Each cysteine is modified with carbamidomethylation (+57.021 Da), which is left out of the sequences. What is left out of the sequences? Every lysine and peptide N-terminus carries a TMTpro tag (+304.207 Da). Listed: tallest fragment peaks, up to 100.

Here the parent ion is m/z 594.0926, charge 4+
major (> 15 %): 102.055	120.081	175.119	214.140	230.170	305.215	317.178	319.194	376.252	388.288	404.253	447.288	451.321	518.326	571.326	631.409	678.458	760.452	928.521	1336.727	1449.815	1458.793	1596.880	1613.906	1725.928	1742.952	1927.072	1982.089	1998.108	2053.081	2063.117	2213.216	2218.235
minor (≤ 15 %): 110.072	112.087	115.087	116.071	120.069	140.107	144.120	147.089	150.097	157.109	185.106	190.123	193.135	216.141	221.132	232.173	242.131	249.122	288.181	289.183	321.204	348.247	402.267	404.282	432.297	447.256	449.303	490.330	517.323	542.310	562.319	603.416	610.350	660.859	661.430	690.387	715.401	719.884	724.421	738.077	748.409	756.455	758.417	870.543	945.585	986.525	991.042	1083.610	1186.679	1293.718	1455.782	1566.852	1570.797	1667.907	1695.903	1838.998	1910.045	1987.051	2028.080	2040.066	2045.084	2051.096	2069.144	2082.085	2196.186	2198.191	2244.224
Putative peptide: AAALEFLNRFEEAKR [0.99]
Calculated monoisotopic mass: 2372.3462 Da
Precursor mass error: -2.0 ppm
Share of listed intensity explained: 51%
Bonds covered: 9 of 14
Species: Homo sapiens
Observed mass: 2372.341 Da
Peak assignments: 102.055 imm E, 112.087 imm R-NH3, 120.081 imm F, 157.109 y1-H2O, 175.119 y1, 305.215 intact tag, 376.252 b1, 404.253 y4++, 447.288 b2, 490.330 a3, 518.326 b3, 542.310 y6++, 603.416 a4, 631.409 b4, 661.430 y3-NH3, 678.458 y3, 760.452 b5, 928.521 y12++, 991.042 y14-NH3++, 1083.610 y6, 1336.727 y8-NH3, 1449.815 y9-NH3, 1566.852 b11, 1596.880 y10-NH3, 1613.906 y10, 1667.907 a12, 1695.903 b12, 1725.928 y11-NH3, 1742.952 y11, 1838.998 y12-NH3, 1910.045 y13-NH3, 1927.072 y13, 1998.108 y14

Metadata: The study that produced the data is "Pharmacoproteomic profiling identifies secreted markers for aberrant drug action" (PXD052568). The origin of the sample is Homo sapiens. Sample conditions: strain: HepaRG. Enzyme used for proteolysis: trypsin.